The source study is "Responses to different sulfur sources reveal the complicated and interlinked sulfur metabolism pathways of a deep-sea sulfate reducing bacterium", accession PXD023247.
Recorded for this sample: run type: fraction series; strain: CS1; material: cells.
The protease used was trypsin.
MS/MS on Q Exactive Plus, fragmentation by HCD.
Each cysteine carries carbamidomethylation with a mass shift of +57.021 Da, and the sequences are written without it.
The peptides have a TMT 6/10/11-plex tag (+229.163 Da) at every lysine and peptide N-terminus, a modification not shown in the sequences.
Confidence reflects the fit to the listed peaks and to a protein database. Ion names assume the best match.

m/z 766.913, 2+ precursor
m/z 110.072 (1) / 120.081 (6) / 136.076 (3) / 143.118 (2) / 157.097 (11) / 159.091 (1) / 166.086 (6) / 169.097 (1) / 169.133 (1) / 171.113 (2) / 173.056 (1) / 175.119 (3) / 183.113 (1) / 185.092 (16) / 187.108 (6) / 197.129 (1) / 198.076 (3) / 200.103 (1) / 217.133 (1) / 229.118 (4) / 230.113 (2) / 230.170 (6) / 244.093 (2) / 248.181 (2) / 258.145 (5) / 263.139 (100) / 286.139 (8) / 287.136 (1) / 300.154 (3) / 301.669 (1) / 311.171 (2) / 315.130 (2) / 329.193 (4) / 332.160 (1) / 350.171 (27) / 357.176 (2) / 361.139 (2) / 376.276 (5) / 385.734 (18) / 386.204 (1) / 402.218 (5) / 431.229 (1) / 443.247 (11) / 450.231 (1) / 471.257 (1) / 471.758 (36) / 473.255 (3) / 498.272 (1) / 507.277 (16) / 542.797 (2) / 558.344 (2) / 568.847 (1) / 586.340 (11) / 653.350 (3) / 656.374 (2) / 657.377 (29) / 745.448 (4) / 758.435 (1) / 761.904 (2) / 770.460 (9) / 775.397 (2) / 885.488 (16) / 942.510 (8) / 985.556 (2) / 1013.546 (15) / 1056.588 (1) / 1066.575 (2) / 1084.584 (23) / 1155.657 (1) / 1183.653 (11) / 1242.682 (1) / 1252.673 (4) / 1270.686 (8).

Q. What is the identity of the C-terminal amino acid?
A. F = phenylalanine.

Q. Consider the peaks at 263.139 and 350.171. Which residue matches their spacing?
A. It works out to 87.032, which fits serine (S) (residue mass 87.032).

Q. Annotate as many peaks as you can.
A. y1 +F (166.086), y2 +P (263.139), y3 +S (350.171), b2 +GD (402.218), b3 +A (473.255), b4 +L (586.340), b5 +A (657.377), b6 +L (770.460), b7 +D (885.488), b8 +G (942.510), b9 +A (1013.546), b10 +A (1084.584), b11 +V (1183.653), b12 +S (1270.686), y3-18 (332.160), y4-18 (431.229), b10-18 (1066.575), b12-18 (1252.673), a4 (558.344), a9 (985.556), a10 (1056.588), a11 (1155.657), a12 (1242.682), internal AV-28 (143.118), internal SP-28 (157.097), internal VS-18 (169.097), internal AV (171.113), internal DG (173.056), internal SP (185.092), internal VS (187.108), internal GAA (200.103), internal LD (229.118), internal DGA (244.093), internal AVS (258.145), internal LDG (286.139), internal DAL (300.154), internal DGAA (315.130), internal ALDG (357.176), imm. F (120.081), cleaved tag (230.170)

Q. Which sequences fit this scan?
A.
1) GDALALDGAAVSPF (confidence 99%)